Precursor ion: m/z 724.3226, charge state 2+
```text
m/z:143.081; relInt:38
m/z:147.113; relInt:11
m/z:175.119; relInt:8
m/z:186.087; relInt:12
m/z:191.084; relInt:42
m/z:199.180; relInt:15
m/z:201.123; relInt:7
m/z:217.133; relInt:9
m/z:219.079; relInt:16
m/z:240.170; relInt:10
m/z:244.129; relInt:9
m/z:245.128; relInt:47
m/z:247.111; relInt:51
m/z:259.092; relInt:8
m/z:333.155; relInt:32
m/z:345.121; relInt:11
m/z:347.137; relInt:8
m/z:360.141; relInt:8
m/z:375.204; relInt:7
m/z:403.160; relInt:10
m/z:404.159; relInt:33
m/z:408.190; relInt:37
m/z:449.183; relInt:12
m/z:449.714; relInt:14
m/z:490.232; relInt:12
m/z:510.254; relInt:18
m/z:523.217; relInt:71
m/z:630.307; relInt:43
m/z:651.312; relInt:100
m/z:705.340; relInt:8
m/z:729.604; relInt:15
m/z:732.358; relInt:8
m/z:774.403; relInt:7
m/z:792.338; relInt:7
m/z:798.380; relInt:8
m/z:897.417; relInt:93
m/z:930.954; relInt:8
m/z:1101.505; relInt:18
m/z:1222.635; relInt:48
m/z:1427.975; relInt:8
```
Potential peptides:
1) SMQGFPFYDKPM [99%]
PTMs: none; Matched intensity: 56%; Organism: Mus musculus
What each peak is: 247.111 -> y2; 375.204 -> y3; 490.232 -> y4; 897.417 -> y7; 1101.505 -> y9; 219.079 -> b2; 347.137 -> b3; 404.159 -> b4; 191.084 -> a2; 333.155 -> int. QGF; 408.190 -> int. PFY; 523.217 -> int. PFYD; 651.312 -> int. PFYDK

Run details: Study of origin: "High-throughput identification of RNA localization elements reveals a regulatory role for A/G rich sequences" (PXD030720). This sample is of Mus musculus origin. Sample details: material: RNA pull-down eluate from differentiated neuronal cell lysate; extract: desthiobiotinylated RNA affinity purification. The enzyme used for digestion was trypsin. The instrument was Q Exactive HF. Fragment peaks have been charge-reduced to 1+ wherever their charge could be determined.